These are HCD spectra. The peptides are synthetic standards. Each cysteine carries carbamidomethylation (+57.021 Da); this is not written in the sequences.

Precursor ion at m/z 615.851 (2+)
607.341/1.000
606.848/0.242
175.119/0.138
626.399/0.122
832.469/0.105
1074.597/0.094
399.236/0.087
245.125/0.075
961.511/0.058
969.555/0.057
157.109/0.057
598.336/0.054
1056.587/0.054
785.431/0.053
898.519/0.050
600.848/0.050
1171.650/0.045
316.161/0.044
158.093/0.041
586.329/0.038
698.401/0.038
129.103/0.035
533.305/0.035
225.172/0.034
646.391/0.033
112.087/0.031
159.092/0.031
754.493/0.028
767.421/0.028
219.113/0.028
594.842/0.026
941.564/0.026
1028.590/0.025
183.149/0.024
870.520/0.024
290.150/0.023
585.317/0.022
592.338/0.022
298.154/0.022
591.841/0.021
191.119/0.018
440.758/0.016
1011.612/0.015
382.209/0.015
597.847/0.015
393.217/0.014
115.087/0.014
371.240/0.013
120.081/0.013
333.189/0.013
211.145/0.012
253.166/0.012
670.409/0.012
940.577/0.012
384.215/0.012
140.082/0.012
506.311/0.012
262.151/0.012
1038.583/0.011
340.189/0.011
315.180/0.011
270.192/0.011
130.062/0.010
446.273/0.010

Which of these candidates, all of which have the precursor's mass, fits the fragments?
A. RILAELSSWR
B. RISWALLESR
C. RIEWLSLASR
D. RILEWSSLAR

The answer is C. Matching the b and y ions to the spectrum gives 6 for A, 7 for B, 18 for C and 10 for D.

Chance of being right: 99%
Fragment assignments: 607.341 [p-NH3²⁺], 606.848 [p-H2O²⁺], 175.119 [y_1], 832.469 [y_7], 1074.597 [y_9], 399.236 [b_3], 245.125 [y_2-NH3], 961.511 [y_8], 969.555 [b_8], 157.109 [y_1-H2O], 1056.587 [b_9], 785.431 [b_6], 898.519 [b_7], 316.161 [y_3-NH3], 158.093 [y_1-NH3], 698.401 [b_5], 533.305 [y_5], 646.391 [y_6], 112.087 [immonium R-NH3], 159.092 [immonium W], 767.421 [b_6-H2O], 941.564 [a_8], 1028.590 [a_9], 870.520 [a_7], 585.317 [b_4], 440.758 [b_7-H2O²⁺], 382.209 [b_3-NH3], 393.217 [b_6²⁺], 371.240 [a_3], 333.189 [y_3], 253.166 [b_2-NH3], 670.409 [a_5], 384.215 [b_6-H2O²⁺], 262.151 [y_2], 1038.583 [b_9-H2O], 315.180 [y_3-H2O], 270.192 [b_2], 446.273 [y_4]